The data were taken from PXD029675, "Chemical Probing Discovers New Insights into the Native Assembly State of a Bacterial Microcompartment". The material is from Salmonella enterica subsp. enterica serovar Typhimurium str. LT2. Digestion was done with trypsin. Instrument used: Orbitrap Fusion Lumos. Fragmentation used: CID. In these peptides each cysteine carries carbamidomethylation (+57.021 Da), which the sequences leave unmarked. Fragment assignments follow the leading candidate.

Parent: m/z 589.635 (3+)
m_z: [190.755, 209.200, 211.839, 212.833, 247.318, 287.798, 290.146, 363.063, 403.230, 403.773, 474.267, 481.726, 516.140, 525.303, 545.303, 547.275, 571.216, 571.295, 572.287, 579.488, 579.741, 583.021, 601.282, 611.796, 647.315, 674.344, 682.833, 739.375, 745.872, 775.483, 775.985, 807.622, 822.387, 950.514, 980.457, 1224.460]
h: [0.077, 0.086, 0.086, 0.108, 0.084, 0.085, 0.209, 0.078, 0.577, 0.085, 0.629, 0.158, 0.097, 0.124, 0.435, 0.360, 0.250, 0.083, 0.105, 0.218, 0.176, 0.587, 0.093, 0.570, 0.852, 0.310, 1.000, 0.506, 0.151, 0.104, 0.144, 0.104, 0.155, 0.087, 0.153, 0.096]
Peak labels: y2 290.15, y3 403.23, y4 474.27, y5 545.30, y6 674.34, y14^2 745.87, b7 822.39, b9 980.46
Candidates, best first:
1. YISSEEISALEAAIDR (0.99)
PTMs: none
Molecular formula: C76H123N19O29
Bonds covered: 8 of 15
Order not fixed by the main ion series: Y1-I2, S3-I7, S8-A9, D15-R16